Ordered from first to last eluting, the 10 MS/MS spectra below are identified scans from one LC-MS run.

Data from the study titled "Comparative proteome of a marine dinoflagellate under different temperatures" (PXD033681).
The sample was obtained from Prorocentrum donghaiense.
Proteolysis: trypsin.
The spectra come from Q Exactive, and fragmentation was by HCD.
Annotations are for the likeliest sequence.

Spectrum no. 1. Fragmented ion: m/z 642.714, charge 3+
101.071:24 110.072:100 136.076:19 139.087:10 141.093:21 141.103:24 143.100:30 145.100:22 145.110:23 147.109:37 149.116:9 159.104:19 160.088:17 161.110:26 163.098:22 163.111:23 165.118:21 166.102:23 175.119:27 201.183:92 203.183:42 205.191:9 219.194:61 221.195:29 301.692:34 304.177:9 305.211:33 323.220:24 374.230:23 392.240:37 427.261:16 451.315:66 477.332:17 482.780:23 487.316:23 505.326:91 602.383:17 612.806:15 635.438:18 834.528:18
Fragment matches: 110.07 (H immonium); 505.33 (b2); 451.32 (y1); 392.24 (b1); 305.21 (tag ion); 101.07 (Q immonium); 487.32 (b2-H2O); 482.78 (b6²⁺); 635.44 (y3); 834.53 (y5); 477.33 (a2); 602.38 (b3)
Candidates, best first: {"[iTRAQ8plex]-SLPPHQQAQALK[iTRAQ8plex]": "99%"}
Explained intensity: 39% | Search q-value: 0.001 | Protein: Uncharacterized protein (PCOR1329_LOCUS43121, A0ABN9TYH3) | Location: 59-70 | Precursor neutral mass: 1925.120 Da

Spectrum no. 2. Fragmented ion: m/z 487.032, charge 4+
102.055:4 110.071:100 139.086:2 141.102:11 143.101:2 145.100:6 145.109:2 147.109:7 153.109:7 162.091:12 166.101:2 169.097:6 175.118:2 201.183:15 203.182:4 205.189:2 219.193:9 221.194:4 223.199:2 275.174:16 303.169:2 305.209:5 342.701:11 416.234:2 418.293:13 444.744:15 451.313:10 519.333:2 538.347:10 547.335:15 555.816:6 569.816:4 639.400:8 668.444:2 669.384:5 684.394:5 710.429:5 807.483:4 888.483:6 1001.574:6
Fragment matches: 110.07 (H immonium); 444.74 (b5²⁺); 547.34 (b2); 418.29 (b1); 141.10 (PA-CO internal); 342.70 (b3²⁺); 538.35 (y2); 451.31 (y1); 639.40 (y3); 1001.57 (b6); 169.10 (PA internal); 888.48 (b5); 305.21 (tag ion); 710.43 (y4); 684.39 (b3); 807.48 (y5); 102.06 (E immonium); 569.82 (b7²⁺); 416.23 (b4²⁺)
Candidates, best first: {"[iTRAQ8plex]-LEHFGLHPATSK[iTRAQ8plex]": "99%"}
Explained intensity: 68% | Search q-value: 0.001 | Protein: 3,4-dihydroxy-2-butanone 4-phosphate synthase (PCOR1329_LOCUS33363, A0ABN9SWX6) | Location: 58-69 | Precursor neutral mass: 1944.099 Da

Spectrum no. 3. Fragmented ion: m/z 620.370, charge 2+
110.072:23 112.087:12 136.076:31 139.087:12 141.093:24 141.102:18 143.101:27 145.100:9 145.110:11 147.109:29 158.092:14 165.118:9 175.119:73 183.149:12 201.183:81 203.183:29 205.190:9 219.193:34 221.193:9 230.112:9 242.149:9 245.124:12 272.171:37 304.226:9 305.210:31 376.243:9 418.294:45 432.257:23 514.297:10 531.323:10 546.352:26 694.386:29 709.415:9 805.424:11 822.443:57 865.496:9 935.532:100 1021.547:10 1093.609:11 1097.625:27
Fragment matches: 175.12 (y1); 822.44 (y7); 418.29 (b1); 136.08 (Y immonium); 305.21 (tag ion); 694.39 (y6); 546.35 (b2); 432.26 (y4); 158.09 (y1-NH3); 112.09 (R-NH3 immonium); 245.12 (y2-NH3); 805.42 (y7-NH3); 531.32 (y5); 514.30 (y5-NH3); 709.42 (b3); 865.50 (b5)
Candidates, best first: {"[iTRAQ8plex]-LQYVGLSR": "99%"}
Explained intensity: 42% | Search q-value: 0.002 | Protein: GIY-YIG domain-containing protein (PCOR1329_LOCUS70944, A0ABN9WZY5) | Location: 181-188 | Precursor neutral mass: 1238.725 Da

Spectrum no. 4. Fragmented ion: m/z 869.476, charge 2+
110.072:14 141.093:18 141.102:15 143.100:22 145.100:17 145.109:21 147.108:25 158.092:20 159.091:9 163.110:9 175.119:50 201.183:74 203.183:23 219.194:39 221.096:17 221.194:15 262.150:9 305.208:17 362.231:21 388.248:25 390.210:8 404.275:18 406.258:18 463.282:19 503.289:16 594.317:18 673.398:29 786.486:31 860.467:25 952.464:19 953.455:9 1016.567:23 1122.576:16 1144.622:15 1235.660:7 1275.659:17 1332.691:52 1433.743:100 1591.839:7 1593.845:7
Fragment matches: 1332.69 (y12); 175.12 (y1); 786.49 (y7); 673.40 (y6); 860.47 (prec-H2O²⁺); 1016.57 (y9); 158.09 (y1-NH3); 952.46 (b6); 463.28 (b2); 406.26 (b1); 594.32 (b3); 1275.66 (y11); 503.29 (y4); 1122.58 (b8); 1144.62 (y10); 262.15 (y2); 390.21 (y3); 1235.66 (b9)
Candidates, best first: {"[iTRAQ8plex]-TGMQTEIGIIQSR": "99%"}
Explained intensity: 43% | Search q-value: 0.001 | Protein: P-type ATPase A domain-containing protein (PCOR1329_LOCUS52889, A0ABN9UZ49) | Location: 55-67 | Precursor neutral mass: 1736.937 Da

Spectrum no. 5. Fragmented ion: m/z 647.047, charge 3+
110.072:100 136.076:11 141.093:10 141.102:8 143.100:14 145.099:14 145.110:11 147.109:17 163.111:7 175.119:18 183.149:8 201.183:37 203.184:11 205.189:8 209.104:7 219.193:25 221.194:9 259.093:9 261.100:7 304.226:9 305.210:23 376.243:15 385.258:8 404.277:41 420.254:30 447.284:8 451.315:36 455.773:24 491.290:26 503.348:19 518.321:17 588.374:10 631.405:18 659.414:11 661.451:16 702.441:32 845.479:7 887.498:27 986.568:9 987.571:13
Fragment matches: 110.07 (H immonium); 451.32 (y1); 702.44 (b5); 420.25 (b6²⁺); 491.29 (b8²⁺); 455.77 (b7²⁺); 305.21 (tag ion); 631.41 (b4); 518.32 (b3); 659.41 (y3); 588.37 (y2); 447.28 (b2); 845.48 (y5); 209.10 (AH internal)
Candidates, best first: {"[iTRAQ8plex]-AAALAHAALADAHK[iTRAQ8plex]": "99%"}
Explained intensity: 48% | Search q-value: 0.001 | Protein: Uncharacterized protein (PCOR1329_LOCUS63882, A0ABN9W7Z2) | Location: 162-175 | Precursor neutral mass: 1938.119 Da

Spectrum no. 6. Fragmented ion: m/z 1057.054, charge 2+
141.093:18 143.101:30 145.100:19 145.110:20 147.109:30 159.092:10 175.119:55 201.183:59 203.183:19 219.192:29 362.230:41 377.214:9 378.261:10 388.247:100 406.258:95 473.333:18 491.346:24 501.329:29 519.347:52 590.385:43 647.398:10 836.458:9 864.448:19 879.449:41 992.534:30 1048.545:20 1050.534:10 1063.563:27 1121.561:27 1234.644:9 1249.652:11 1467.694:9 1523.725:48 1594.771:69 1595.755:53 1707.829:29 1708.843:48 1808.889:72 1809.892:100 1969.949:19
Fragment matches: 406.26 (b1); 1594.77 (y16); 175.12 (y1); 519.35 (b2); 1523.73 (y15); 1708.84 (y17 M+1); 590.39 (b3); 879.45 (y9); 992.53 (y10); 1707.83 (y17); 501.33 (b2-H2O); 1121.56 (b8); 1063.56 (y11); 491.35 (a2); 1048.55 (prec-NH3²⁺); 864.45 (b6); 1249.65 (y12); 1050.53 (b7); 159.09 (W immonium); 647.40 (b4); 378.26 (a1); 377.21 (y3); 1234.64 (b9); 836.46 (a6)
Candidates, best first: {"[iTRAQ8plex]-TIAGGC[Carbamidomethyl]WAISTTAAATTR": "99%"}
Explained intensity: 54% | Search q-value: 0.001 | Protein: Ribosomal protein L37a (PCOR1329_LOCUS35544, A0ABN9TIA8) | Location: 65-82 | Precursor neutral mass: 2112.093 Da

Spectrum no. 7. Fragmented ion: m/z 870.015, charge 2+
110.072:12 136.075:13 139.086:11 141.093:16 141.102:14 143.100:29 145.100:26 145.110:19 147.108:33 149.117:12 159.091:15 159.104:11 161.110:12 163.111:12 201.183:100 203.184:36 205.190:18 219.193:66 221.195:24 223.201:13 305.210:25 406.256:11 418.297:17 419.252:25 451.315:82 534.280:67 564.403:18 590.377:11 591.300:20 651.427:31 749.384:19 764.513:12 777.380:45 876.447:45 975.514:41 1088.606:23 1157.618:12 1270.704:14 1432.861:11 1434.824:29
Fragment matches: 451.32 (y1); 534.28 (b2); 876.45 (b5); 777.38 (b4); 975.51 (b6); 651.43 (y3); 305.21 (tag ion); 419.25 (b1); 1088.61 (b7); 591.30 (b3); 749.38 (a4); 564.40 (y2); 159.09 (W immonium); 1270.70 (b9-H2O); 1157.62 (b8-H2O); 764.51 (y4)
Candidates, best first: {"[iTRAQ8plex]-NDGWVVISIK[iTRAQ8plex]": "99%"}
Explained intensity: 47% | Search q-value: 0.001 | Protein: rRNA 2'-O-methyltransferase fibrillarin (PCOR1329_LOCUS78496, A0ABN9XSI9) | Location: 297-306 | Precursor neutral mass: 1738.015 Da

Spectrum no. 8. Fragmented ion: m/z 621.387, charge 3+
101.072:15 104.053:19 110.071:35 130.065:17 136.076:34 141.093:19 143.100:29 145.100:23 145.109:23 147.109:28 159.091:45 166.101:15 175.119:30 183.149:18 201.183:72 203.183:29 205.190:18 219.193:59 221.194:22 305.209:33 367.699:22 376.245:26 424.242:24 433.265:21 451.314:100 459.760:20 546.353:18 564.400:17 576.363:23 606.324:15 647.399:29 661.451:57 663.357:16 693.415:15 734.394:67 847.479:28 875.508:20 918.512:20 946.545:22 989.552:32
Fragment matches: 451.31 (y1); 734.39 (b5); 661.45 (y3); 305.21 (tag ion); 989.55 (b8); 847.48 (b6); 376.25 (b1); 918.51 (b7); 564.40 (y2); 663.36 (b4)
Candidates, best first: {"[iTRAQ8plex]-AETGAIAAVLPLK[iTRAQ8plex]": "99%"}
Explained intensity: 34% | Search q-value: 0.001 | Protein: histidine--tRNA ligase (PCOR1329_LOCUS71462, A0ABN9X0T0) | Location: 228-240 | Precursor neutral mass: 1861.139 Da

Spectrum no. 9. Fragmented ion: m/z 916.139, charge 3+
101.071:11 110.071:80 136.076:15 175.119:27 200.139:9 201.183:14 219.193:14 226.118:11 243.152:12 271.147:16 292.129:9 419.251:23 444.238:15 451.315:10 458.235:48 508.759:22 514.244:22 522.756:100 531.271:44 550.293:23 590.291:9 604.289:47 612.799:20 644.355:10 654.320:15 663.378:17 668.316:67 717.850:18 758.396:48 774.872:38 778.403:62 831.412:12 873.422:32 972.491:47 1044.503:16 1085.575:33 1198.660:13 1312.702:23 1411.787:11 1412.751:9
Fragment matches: 522.76 (b6²⁺); 110.07 (H immonium); 668.32 (b8²⁺); 778.40 (b4); 458.24 (b5²⁺); 758.40 (y7); 604.29 (b7²⁺); 972.49 (y9); 531.27 (y5); 774.87 (b10²⁺); 1085.58 (y10); 873.42 (y8); 175.12 (y1); 419.25 (b1); 550.29 (b2); 1312.70 (y12); 514.24 (y5-NH3); 717.85 (b9²⁺); 663.38 (b3); 1044.50 (b6); 136.08 (Y immonium); 1198.66 (y11); 831.41 (b11²⁺); 101.07 (Q immonium); 226.12 (PGA internal); 644.36 (y6); 292.13 (YQ internal)
Candidates, best first: {"[iTRAQ8plex]-NMIDHEYQVNLLVDNLPGAMR": "99%"}
Explained intensity: 84% | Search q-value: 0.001 | Precursor neutral mass: 2745.395 Da

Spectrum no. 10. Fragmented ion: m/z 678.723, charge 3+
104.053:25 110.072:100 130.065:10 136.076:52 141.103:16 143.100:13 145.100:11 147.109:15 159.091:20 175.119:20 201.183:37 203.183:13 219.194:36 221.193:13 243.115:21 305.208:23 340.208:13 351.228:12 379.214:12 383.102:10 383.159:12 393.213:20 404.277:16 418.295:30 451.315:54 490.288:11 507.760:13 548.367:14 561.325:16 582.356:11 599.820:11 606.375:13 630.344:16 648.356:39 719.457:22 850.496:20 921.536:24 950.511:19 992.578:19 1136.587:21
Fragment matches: 451.32 (y1); 136.08 (Y immonium); 418.30 (b1); 104.05 (M immonium); 921.54 (b6); 719.46 (b4); 850.50 (b5); 992.58 (b7); 340.21 (y3²⁺); 606.38 (b3); 582.36 (y2)
Candidates, best first: {"[iTRAQ8plex]-ITSLMAAVYTPMK[iTRAQ8plex]": "99%"}
Explained intensity: 32% | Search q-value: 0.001 | Protein: N-acetylneuraminate lyase (PCOR1329_LOCUS5009, A0ABN9PUE5) | Location: 25-37 | Precursor neutral mass: 2033.147 Da